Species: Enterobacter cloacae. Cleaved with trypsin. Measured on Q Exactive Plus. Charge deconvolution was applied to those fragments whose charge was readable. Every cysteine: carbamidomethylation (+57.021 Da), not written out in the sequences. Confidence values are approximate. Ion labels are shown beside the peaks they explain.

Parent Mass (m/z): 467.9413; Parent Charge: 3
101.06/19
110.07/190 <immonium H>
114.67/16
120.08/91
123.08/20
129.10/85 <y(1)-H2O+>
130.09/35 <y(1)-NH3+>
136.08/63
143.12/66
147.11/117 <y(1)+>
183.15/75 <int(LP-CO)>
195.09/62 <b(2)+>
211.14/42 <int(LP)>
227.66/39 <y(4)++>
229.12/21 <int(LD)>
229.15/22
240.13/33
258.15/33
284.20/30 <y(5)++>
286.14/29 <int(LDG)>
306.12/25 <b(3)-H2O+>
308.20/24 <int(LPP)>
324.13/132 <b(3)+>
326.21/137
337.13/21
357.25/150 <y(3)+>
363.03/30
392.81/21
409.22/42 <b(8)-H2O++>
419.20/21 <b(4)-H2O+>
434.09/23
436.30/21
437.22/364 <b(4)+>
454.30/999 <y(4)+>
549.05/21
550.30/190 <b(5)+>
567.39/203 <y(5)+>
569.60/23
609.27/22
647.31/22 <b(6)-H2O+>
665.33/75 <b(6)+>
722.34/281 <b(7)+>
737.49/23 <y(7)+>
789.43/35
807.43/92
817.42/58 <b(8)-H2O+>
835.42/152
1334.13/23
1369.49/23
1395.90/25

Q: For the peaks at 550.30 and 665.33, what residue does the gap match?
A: Observed 115.03, residue mass 115.03, matched to aspartate (D).

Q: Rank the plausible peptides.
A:
1. HGELLDGLLPPLK, 99%

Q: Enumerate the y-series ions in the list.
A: y1, y3, y4, y5 and y7.